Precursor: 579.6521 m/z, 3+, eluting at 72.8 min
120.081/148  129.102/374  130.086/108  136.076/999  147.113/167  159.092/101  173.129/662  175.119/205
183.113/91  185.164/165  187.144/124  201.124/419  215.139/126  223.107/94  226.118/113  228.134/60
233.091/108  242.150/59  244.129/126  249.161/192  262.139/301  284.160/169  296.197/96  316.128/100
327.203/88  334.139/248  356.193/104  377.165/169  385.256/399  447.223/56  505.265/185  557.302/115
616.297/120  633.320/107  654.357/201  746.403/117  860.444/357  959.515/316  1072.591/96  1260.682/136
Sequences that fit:
#1 ISIYSTLVNLQKDDK (prob. 99%)
Modified residues: none | Monoisotopic mass: 1735.9356 Da | Bond coverage: 11 of 14 | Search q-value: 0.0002 | Source protein: Elongation factor G (TDE_0947, Q73P52) | Protein positions: 59-73 | Taxon: Treponema denticola | Precursor neutral mass: 1735.934 Da | Order not fixed by the main ion series: I1-S2, I3-Y4, S5-T6
Fragment assignments: 129.102 y1-H2O, 130.086 y1-NH3, 136.076 immonium Y, 147.113 y1, 173.129 a2, 183.113 b2-H2O, 187.144 internal TL-CO, 201.124 b2, 215.139 internal TL, 228.134 internal NL, 242.150 internal LQ, 244.129 y2-H2O, 262.139 y2, 296.197 b3-H2O, 327.203 internal LVN, 356.193 internal NLQ, 377.165 y3, 505.265 y4, 616.297 y5-NH3, 633.320 y5, 746.403 y6, 860.444 y7, 959.515 y8, 1072.591 y9, 1260.682 y11

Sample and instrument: The sample was obtained from Treponema denticola ATCC 35405. Conditions of this sample: strain: ATCC 35405. Digestion was done with trypsin. Instrument: Q Exactive.